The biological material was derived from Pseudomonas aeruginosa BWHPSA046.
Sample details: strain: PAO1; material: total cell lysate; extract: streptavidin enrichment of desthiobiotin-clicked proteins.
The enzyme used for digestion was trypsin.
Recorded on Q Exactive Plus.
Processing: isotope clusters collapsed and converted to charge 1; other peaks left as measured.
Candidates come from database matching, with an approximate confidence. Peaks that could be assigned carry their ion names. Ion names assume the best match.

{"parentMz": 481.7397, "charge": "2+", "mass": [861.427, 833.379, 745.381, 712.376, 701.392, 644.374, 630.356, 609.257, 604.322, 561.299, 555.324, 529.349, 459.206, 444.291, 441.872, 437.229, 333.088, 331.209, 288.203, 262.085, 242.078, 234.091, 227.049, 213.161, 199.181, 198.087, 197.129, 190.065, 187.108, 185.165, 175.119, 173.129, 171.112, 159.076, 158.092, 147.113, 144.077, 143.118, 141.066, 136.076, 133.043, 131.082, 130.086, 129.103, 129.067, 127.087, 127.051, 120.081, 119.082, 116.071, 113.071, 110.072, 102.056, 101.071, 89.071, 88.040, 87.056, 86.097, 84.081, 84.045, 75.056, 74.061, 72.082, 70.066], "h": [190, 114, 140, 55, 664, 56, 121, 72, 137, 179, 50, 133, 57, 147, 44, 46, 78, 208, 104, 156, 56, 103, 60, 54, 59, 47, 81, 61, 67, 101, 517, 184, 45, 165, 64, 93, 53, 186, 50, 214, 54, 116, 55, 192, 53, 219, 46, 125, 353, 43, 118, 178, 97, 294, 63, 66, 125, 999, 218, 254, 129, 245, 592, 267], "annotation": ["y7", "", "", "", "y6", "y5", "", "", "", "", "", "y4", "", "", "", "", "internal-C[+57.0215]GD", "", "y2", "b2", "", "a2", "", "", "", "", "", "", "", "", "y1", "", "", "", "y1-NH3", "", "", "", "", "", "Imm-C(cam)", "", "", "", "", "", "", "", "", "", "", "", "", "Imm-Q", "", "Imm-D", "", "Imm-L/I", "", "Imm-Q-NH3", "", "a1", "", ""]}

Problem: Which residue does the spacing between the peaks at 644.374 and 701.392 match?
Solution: Spacing 57.018 -> glycine (G), residue mass 57.021.

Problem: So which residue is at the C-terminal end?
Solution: Arginine, written R.

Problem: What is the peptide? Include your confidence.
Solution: TC[+57.0215]GDQLLR, probability 99%

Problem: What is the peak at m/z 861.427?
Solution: The peak at m/z 861.427 is the ion y7, which here means the last 7 residues (CGDQLLR), charge 1+.

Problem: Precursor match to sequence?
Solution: Since the calculated m/z is 481.7398, the error works out to -0.3 ppm.

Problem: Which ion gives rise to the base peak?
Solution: The peak at m/z 86.097 belongs to Imm-L/I, i.e. the immonium ion of leucine or isoleucine.

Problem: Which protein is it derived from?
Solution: DUF1456 family protein (GNQ48_18520, A0A071L372), residues 134 to 141; the same sequence is also encoded elsewhere (other genes: 2).